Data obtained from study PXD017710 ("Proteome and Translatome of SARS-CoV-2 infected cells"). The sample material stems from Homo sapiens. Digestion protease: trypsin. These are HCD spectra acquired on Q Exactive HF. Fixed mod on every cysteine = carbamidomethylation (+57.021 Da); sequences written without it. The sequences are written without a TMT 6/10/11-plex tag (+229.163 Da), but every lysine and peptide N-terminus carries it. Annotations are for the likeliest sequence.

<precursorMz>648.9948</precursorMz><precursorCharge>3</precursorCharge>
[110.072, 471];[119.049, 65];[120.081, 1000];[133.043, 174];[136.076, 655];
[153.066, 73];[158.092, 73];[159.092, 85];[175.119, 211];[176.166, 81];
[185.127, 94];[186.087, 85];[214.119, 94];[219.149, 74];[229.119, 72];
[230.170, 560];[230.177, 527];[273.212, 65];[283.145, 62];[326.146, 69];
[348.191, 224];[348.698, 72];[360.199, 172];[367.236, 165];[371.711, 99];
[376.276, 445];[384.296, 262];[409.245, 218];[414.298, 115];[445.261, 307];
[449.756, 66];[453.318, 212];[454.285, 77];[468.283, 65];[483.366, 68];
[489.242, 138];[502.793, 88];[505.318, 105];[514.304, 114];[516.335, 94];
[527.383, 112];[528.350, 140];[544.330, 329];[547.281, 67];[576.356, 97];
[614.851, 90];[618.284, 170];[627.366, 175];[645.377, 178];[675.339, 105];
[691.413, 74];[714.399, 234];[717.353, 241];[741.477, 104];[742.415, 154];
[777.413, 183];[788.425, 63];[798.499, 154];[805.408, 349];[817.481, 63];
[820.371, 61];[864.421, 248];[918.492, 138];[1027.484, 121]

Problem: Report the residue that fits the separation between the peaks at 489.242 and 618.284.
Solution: The difference is 129.042, which corresponds to glutamate (E), residue mass 129.043.

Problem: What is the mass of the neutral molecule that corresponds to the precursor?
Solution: 1943.963 Da, found by subtracting 1.00728 from the m/z and multiplying the difference by 3.

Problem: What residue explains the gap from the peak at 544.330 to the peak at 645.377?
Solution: A gap of 101.047 fits threonine (T), residue mass 101.048.

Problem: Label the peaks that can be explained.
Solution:
120.081: imm. F
133.043: imm. C(cam)
136.076: imm. Y
158.092: y1-NH3
175.119: y1
186.087: int(GQ)
229.119: int(VE)
230.170: intact tag
273.212: a1
360.199: y3
445.261: b3
489.242: y4
516.335: a4
544.330: b4
618.284: y5
627.366: b5-H2O
645.377: b5
717.353: y6
777.413: a6
805.408: b6
864.421: y7
918.492: b7
1027.484: y8

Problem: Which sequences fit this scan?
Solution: ASGVTCLYFVEEGQR [high]

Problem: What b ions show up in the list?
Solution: b3, b4, b5, b6 and b7.

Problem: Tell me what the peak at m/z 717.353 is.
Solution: The m/z 717.353 peak is y6, meaning the last 6 residues (VEEGQR), charge 1+.